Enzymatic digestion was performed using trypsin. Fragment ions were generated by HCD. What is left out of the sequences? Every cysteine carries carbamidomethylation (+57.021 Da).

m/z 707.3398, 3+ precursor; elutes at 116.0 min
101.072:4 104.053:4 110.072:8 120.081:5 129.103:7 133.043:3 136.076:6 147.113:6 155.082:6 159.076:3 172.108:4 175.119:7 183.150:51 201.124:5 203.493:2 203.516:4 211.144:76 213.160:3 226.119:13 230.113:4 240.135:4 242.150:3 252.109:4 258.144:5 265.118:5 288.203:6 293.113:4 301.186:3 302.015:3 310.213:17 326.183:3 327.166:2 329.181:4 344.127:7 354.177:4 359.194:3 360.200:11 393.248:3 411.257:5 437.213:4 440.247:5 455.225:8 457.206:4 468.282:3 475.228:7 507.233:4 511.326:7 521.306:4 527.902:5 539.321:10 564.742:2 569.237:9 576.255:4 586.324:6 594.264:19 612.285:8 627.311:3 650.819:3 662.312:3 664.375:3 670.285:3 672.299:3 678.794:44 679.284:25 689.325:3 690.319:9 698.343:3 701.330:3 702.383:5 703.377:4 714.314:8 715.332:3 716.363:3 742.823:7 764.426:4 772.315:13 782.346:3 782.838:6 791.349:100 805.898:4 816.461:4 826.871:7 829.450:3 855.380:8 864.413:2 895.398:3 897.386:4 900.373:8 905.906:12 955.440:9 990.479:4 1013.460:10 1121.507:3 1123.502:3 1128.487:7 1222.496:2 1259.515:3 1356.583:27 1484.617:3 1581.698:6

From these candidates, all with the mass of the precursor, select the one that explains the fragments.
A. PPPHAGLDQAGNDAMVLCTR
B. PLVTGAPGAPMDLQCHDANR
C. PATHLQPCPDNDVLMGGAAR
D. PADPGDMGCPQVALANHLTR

Candidate B, PLVTGAPGAPMDLQCHDANR.

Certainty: secure, 99%
Assigned peaks:
  101.072 Q immonium
  104.053 M immonium
  110.072 H immonium
  133.043 C(cam) immonium
  155.082 int. PG
  159.076 int. TG
  175.119 y1
  183.150 a2
  201.124 int. VT
  211.144 b2
  213.160 int. LV
  226.119 int. GAP
  230.113 int. TGA
  240.135 int. VTG-H2O
  242.150 int. LQ
  258.144 int. VTG
  310.213 b3
  327.166 int. TGAP
  329.181 int. VTGA
  344.127 int. PMD
  360.200 y3
  393.248 b4-H2O
  411.257 b4
  468.282 b5
  475.228 y4
  507.233 y8^2
  511.326 a6
  521.306 b6-H2O
  539.321 b6
  564.742 y9^2
  569.237 int. PGAPMD
  612.285 y5
  670.285 y11-NH3^2
  678.794 y11^2
  701.330 parent-H2O^3
  714.314 y12^2
  742.823 y13^2
  764.426 b9
  772.315 y6
  782.346 y14-H2O^2
  782.838 y14-NH3^2
  791.349 y14^2
  826.871 y15^2
  855.380 y16^2
  897.386 y17-NH3^2
  900.373 y7
  905.906 y17^2
  955.440 y18^2
  1013.460 y8
  1128.487 y9
  1259.515 y10
  1356.583 y11
  1581.698 y14